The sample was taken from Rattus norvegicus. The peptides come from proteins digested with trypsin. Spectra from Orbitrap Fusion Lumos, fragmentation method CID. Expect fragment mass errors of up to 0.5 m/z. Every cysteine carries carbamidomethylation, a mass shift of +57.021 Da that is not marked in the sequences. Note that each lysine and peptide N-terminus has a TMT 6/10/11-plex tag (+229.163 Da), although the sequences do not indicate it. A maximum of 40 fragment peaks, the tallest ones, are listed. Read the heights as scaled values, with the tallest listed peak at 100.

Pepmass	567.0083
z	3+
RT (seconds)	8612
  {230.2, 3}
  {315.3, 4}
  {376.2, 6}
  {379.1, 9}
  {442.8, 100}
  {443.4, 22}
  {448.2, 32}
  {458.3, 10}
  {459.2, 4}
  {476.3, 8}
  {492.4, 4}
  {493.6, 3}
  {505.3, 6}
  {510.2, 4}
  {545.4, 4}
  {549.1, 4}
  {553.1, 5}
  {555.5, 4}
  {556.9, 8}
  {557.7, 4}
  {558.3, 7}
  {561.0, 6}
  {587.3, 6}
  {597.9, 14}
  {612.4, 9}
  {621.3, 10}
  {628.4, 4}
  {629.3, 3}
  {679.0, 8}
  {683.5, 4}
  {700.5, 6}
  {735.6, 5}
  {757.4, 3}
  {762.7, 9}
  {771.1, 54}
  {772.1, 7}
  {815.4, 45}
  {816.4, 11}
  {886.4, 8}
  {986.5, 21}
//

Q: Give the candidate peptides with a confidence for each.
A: IDELDAIAPKR (prob. 99%)

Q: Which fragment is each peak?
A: 442.8: y6^2; 556.9: y8^2; 621.3: y9^2; 679.0: y10^2; 458.3: b2; 587.3: b3; 815.4: b5; 886.4: b6; 762.7: b10^2; 683.5: y4-NH3; 612.4: y9-H2O^2 or y3-NH3; 459.2: b2 M+1; 816.4: b5 M+1

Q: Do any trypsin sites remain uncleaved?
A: 1, on the C-terminal side of K10.

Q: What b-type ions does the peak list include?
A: b2, b3, b5, b6 and b10.

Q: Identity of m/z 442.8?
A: m/z: 442.8 | Ion: y6^2 | Description: the last 6 residues (AIAPKR), charge 2+

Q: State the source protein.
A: Transitional endoplasmic reticulum ATPase (Vcp, P46462), residues 303 to 313.